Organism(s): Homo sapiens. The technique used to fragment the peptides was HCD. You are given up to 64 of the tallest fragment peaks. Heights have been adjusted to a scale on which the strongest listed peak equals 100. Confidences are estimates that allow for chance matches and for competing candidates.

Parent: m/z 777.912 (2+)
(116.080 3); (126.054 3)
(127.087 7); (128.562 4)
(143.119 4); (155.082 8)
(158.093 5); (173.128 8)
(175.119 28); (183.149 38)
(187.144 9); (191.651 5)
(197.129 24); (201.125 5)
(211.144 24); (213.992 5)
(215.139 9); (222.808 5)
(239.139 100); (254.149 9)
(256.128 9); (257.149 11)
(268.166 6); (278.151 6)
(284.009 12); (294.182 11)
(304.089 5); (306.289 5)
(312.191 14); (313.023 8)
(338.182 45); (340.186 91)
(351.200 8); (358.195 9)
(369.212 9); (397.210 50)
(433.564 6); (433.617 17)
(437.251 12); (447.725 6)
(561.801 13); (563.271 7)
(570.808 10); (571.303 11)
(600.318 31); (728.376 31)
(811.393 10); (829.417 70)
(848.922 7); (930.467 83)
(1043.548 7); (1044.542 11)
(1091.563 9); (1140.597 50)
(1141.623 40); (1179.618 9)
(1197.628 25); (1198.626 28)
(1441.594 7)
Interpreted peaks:
175.119,y1
338.182,y2
437.251,y3
600.318,y4
728.376,y5
829.417,y6
930.467,y7
1043.548,y8
1140.597,y9
570.808,y9^2
1197.628,y10
257.149,b2
358.195,b3
158.093,y1-17
561.801,y9-18^2
1179.618,y10-18
239.139,b2-18
340.186,b3-18
397.210,b4-18
127.087,int. GP-28
155.082,int. GP
183.149,int. PL-28
187.144,int. LT-28
197.129,int. LT-18
211.144,int. PL
215.139,int. LT
256.128,int. TGP
268.166,int. GPL
294.182,int. PLT-18
312.191,int. PLT
369.212,int. LTGP
1198.626,y10+i
First choice: (ac)-TLTGPLTTQYVYR [0.99]
Modified residues: acetylation on the N-terminus
Molecular formula: C71H111N17O22
Intensity explained: 80%
From protein: Lysosomal proton-coupled steroid conjugate and bile acid symporter SLC46A3 (SLC46A3, Q7Z3Q1)